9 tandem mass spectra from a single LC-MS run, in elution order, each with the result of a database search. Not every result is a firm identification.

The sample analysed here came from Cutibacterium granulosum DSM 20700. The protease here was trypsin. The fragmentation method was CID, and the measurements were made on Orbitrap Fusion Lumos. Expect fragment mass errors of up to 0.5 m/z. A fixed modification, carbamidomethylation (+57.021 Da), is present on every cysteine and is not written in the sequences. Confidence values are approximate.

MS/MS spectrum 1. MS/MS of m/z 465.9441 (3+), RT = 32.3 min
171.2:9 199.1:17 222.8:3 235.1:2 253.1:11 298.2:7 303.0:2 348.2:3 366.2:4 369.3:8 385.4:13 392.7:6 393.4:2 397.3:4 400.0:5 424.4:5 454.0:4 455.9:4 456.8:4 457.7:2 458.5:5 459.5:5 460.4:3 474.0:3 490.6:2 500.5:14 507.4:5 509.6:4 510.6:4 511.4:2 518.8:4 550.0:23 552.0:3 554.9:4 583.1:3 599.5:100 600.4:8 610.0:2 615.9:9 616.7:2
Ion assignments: y7^2+ (392.7), y10^2+ (500.5), y11^2+ (550.0), y12^2+ (599.5), b2 (199.1), b3 (298.2), b4 (397.3), a2 (171.2)
Top candidate: VVVVAGSPMRVPGK, 90%
Modifications: none

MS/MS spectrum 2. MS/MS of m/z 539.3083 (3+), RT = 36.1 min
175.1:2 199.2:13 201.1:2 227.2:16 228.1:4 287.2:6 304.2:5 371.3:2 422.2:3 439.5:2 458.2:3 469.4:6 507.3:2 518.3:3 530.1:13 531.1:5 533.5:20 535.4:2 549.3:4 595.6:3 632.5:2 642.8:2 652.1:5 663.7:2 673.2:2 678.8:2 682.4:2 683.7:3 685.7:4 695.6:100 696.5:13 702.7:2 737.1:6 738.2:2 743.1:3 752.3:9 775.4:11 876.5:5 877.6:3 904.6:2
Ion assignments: y4 (469.4), y5 (632.5), y13^2+ (652.1), y14^2+ (695.6), y15^2+ (752.3), b2 (227.2), b4 (371.3), a2 (199.2), prec-H2O^3+ (533.5)
Top candidate: ILSGGVDSAALYPPKK, 90%
Modifications: none | From protein: Transcription termination factor Rho (rho, U1FFI1)

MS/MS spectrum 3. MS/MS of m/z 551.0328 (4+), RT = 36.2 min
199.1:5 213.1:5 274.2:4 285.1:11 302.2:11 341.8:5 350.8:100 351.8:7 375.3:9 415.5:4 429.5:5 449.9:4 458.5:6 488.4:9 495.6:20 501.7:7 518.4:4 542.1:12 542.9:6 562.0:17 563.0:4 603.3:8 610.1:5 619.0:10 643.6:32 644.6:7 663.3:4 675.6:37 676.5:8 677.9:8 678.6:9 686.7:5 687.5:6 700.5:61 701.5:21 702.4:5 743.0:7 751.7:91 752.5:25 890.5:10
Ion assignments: y2 (274.2), y3 (375.3), y4 (488.4), y5 (603.3), y5^2+ (302.2), y6 (700.5), y6^2+ (350.8), y7^2+ (415.5), b11^2+ (562.0), b14^2+ (751.7), b13-H2O^2+ (677.9), b12^2+ or b18^3+ (643.6), y6 isotope (701.5)
Top candidate: KAGTSHAPQMLYSEPDLTVR, 90%
Modifications: none | From protein: Ribonuclease E (H641_06780, U1F9C3)

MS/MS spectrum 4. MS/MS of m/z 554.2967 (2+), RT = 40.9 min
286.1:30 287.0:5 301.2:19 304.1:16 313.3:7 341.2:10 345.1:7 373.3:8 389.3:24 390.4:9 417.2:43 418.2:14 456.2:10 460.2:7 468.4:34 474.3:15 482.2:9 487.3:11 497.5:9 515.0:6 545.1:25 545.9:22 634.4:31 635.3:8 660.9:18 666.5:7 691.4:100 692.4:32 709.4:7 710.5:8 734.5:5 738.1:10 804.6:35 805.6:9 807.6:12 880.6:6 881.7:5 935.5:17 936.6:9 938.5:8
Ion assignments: y3 (301.2), y6 (634.4), y7 (691.4), y8 (804.6), y9 (935.5), y9^2+ (468.4), b3 (304.1), b4 (417.2), b5 (474.3), b8 (807.6), b3-H2O (286.1), b5-H2O (456.2), a4 (389.3), b4 isotope (418.2), y6 isotope (635.3), y7 isotope (692.4), y8 isotope (805.6), y9 isotope (936.6)
Top candidate: ATMIGGYLGPK, 99%
Modifications: none

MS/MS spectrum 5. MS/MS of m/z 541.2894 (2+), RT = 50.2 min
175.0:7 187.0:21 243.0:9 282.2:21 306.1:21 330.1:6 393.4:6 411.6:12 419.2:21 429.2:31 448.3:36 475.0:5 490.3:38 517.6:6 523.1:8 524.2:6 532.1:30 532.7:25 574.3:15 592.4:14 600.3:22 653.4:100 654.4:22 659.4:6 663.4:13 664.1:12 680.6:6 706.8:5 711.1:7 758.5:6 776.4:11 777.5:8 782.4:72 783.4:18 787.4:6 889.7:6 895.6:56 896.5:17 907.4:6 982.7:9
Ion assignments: y1 (175.0), y2 (306.1), y3 (419.2), y4 (490.3), y5 (653.4), y6 (782.4), y7 (895.6), y7^2+ (448.3), y8 (982.7), b2 (187.0), b4 (429.2), b5 (592.4), b6 (663.4), b7 (776.4), b8 (907.4), b3-H2O (282.2), b5-H2O (574.3), b7-H2O (758.5), prec-H2O^2+ (532.1), y5 isotope (654.4), y6 isotope (783.4), y7 isotope (896.5)
Top candidate: VSIEYALMR, 99%
Modifications: none | From protein: Probable dual-specificity RNA methyltransferase RlmN (rlmN, U1F7V3)

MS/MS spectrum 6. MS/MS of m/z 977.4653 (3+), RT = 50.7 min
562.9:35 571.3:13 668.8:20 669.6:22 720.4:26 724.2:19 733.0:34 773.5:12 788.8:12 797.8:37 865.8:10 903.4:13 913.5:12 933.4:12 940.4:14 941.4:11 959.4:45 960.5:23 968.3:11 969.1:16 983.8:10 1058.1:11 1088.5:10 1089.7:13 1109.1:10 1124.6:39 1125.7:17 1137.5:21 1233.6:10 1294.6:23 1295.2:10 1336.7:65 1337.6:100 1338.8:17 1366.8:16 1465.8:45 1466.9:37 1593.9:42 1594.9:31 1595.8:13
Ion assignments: y9 (1124.6), y9^2+ (562.9), y11 (1337.6), y11^2+ (669.6), y23^2+ (1294.6), b15 (1593.9), b15^2+ (797.8), y9 isotope (1125.7), y11 isotope (1338.8), b15 isotope (1594.9)
Top candidate: [-17.0265]-QCALAIGEYGSEFPSGRMEFARALMR, 60%

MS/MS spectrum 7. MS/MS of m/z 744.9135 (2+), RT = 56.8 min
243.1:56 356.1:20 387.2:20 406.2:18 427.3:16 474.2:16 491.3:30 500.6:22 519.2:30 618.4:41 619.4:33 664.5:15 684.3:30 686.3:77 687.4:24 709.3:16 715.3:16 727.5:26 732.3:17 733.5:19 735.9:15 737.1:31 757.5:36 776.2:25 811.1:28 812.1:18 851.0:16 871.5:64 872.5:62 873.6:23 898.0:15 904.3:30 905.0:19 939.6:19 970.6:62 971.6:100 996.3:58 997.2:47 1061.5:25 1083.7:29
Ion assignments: y3 (387.2), y6 (686.3), y7 (757.5), y8 (871.5), y9 (970.6), y10 (1083.7), b4 (406.2), b5 (519.2), b6 (618.4), b7 (732.3), y8-H2O^2+ (427.3), a5 (491.3), prec-H2O^2+ (735.9), y6 isotope (687.4)
Top candidate: YGGQIVNAGEIIVR, 99%
Modifications: none | From protein: Large ribosomal subunit protein bL27 (rpmA, U1GCA8)

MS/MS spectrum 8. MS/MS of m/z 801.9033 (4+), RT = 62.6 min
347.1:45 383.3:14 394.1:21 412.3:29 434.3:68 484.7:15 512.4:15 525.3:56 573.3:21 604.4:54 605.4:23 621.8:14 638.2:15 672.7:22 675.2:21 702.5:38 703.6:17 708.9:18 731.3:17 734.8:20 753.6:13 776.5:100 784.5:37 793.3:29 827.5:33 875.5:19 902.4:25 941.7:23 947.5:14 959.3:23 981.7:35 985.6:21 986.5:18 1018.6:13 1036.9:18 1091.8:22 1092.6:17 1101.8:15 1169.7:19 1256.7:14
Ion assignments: y9 (985.6), y11^2+ (621.8), b11^2+ (484.7), b16^2+ (776.5), b19^2+ (981.7), y4-H2O (412.3), y22^3+ or y14^2+ (827.5)
Top candidate: ASGATTHVGSVFSSDFFYTTRPEVTEGLIK, 60%

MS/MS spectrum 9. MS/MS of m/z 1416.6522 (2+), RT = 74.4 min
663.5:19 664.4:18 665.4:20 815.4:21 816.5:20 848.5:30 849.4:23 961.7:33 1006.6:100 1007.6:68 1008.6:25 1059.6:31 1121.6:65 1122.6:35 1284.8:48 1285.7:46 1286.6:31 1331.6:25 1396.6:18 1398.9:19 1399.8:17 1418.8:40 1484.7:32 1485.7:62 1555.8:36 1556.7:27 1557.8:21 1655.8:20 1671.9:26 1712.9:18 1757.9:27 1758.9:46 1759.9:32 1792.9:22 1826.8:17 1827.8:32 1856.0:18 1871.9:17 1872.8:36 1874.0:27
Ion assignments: y6 (663.5), y8 (848.5), y10 (1006.6), y11 (1121.6), y12 (1284.8), y14 (1484.7), y15 (1555.8), y17 (1757.9), y18 (1871.9), b8 (961.7), b16 (1826.8), y13-NH3 (1396.6), b12-NH3 (1331.6), a17 (1856.0), y10 isotope (1007.6), y11 isotope (1122.6), y12 isotope (1285.7), y15 isotope (1556.7)
Top candidate: TGVWQEIFNSDAAEYDGTGQFGNLGR, 90%
Modifications: none